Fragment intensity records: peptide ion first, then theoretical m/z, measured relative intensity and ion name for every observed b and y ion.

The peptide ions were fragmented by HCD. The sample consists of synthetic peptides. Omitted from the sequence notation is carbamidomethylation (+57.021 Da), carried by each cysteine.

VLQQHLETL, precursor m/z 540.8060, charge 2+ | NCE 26
<peaks>
132.102:28 (y1)
213.160:54 (b2)
233.150:100 (y2)
341.218:10 (b3)
424.735:14 (b7 2+)
434.730:15 (y7 2+)
475.259:19 (b8 2+)
491.272:15 (y8 2+)
606.336:7 (b5)
612.335:15 (y5)
719.420:16 (b6)
740.394:14 (y6)
848.462:98 (b7)
868.452:85 (y7)
949.510:24 (b8)
981.536:36 (y8)
</peaks>

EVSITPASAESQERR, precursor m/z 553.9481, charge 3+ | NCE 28
<peaks>
166.114:1 (y2 2+)
175.119:2 (y1)
229.118:7 (b2)
316.150:2 (b3)
331.220:3 (y2)
338.180:1 (y5 2+)
429.234:1 (b4)
438.220:1 (y7 2+)
481.736:2 (y8 2+)
517.255:3 (y9 2+)
530.282:1 (b5)
565.781:100 (y10 2+)
616.305:85 (y11 2+)
672.847:15 (y12 2+)
675.353:1 (y5)
716.363:92 (y13 2+)
765.897:1 (y14 2+)
1130.555:1 (y10)
</peaks>

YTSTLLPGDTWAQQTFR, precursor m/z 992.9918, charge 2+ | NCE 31
<peaks>
175.119:2 (y1)
265.118:6 (b2)
322.187:1 (y2)
352.150:1 (b3)
453.198:2 (b4)
551.294:1 (y4)
566.282:3 (b5)
653.812:5 (y11 2+)
679.352:3 (y5)
679.366:3 (b6)
710.354:2 (y12 2+)
750.389:3 (y6)
936.469:3 (y7)
1037.516:14 (y8)
1152.543:2 (y9)
1209.565:5 (y10)
1306.617:100 (y11)
1306.631:100 (b12)
1419.702:14 (y12)
1532.786:2 (y13)
1720.865:1 (y15)
</peaks>

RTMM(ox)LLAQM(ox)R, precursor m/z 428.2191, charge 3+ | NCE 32
<peaks>
175.119:27 (y1)
195.102:4 (b3 2+)
258.156:14 (b2)
261.129:4 (y4 2+)
268.620:32 (b4 2+)
317.671:1 (y5 2+)
322.154:7 (y2)
389.197:84 (b3)
450.213:23 (y3)
521.250:90 (y4)
536.232:100 (b4)
634.334:19 (y5)
649.316:74 (b5)
747.418:4 (y6)
762.400:5 (b6)
</peaks>

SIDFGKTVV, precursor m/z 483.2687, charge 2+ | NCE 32
<peaks>
118.086:38 (y1)
201.123:100 (b2)
217.155:7 (y2)
316.150:47 (b3)
318.202:3 (y3)
446.297:13 (y4)
463.219:4 (b4)
503.319:40 (y5)
648.335:66 (b6)
650.387:35 (y6)
749.383:27 (b7)
765.414:81 (y7)
848.451:9 (b8)
</peaks>

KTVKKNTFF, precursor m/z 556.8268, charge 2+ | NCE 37
<peaks>
166.086:78 (y1)
230.150:42 (b2)
313.155:80 (y2)
329.218:37 (b3)
400.753:14 (b7 2+)
457.313:33 (b4)
474.287:94 (b8 2+)
585.408:19 (b5)
656.340:79 (y5)
699.451:24 (b6)
784.435:100 (y6)
800.499:31 (b7)
883.504:61 (y7)
984.551:72 (y8)
</peaks>

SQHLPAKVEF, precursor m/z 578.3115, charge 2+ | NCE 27
<peaks>
166.086:62 (y1)
216.098:14 (b2)
295.129:8 (y2)
353.157:63 (b3)
381.716:3 (b7 2+)
431.251:13 (b8 2+)
466.241:56 (b4)
470.766:56 (y8 2+)
495.772:34 (b9 2+)
522.292:6 (y4)
563.294:4 (b5)
634.331:9 (b6)
690.382:100 (y6)
762.426:6 (b7)
803.466:26 (y7)
861.494:12 (b8)
940.525:21 (y8)
</peaks>

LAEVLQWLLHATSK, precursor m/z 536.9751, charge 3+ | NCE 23
<peaks>
147.113:1 (y1)
185.128:36 (b2)
234.145:1 (y2)
314.171:10 (b3)
328.690:1 (y6 2+)
335.193:1 (y3)
385.232:5 (y7 2+)
406.230:1 (y4)
413.239:6 (b4)
478.272:6 (y8 2+)
526.324:1 (b5)
542.301:8 (y9 2+)
543.289:4 (y5)
598.843:26 (y10 2+)
648.377:24 (y11 2+)
654.382:2 (b6)
656.373:3 (y6)
712.898:100 (y12 2+)
748.417:43 (y13 2+)
769.457:1 (y7)
840.461:1 (b7)
955.536:3 (y8)
1083.595:1 (y9)
</peaks>

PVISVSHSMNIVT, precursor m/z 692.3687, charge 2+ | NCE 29
<peaks>
110.071:4 (immonium H)
120.066:11 (y1)
197.128:29 (b2)
219.134:11 (y2)
310.213:6 (b3)
404.222:2 (b8 2+)
526.763:100 (b10 2+)
583.305:26 (b11 2+)
632.840:5 (b12 2+)
807.436:3 (b8)
938.476:7 (b9)
1052.519:45 (b10)
1074.525:5 (y10)
1165.603:23 (b11)
1187.609:4 (y11)
1264.672:5 (b12)
</peaks>

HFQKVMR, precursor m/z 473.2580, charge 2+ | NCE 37
<peaks>
175.119:60 (y1)
285.135:45 (b2)
306.159:6 (y2)
404.729:4 (y6 2+)
405.228:17 (y3)
533.323:25 (y4)
661.381:67 (y5)
808.450:100 (y6)
</peaks>